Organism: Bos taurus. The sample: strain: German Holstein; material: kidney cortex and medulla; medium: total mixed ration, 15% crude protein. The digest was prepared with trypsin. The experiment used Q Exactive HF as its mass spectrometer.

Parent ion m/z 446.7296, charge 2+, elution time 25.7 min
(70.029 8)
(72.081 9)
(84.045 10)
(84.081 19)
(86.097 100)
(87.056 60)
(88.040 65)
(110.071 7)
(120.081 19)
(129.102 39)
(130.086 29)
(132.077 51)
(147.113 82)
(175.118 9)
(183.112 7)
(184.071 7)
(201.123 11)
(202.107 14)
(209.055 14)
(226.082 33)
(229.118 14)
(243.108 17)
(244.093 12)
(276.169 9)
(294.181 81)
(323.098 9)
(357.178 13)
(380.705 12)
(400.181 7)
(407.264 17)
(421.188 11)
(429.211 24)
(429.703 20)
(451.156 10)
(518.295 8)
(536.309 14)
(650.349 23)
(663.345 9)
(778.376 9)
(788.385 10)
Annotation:
imm(L/I): 86.10
y1: 147.11
y2: 294.18
a1: 87.06
y1-H2O: 129.10
b2-NH3: 226.08
y1-NH3: 130.09
y5: 650.35
imm(K-NH3): 84.08
imm(F): 120.08
b2: 243.11
y3: 407.26
y4: 536.31
int NEL: 357.18
int NE: 244.09
y6-H2O++: 380.71
imm(E-H2O): 84.05
y2-H2O: 276.17
y4-H2O: 518.30
Matches:
1. NQNELFK: secure, 99%
Mods: none; Intensity explained: 65%; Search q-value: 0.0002; Source protein: Aminopeptidase N (ANPEP, P79098); Precursor neutral mass: 891.445 Da; Order taken from the database: N1-Q2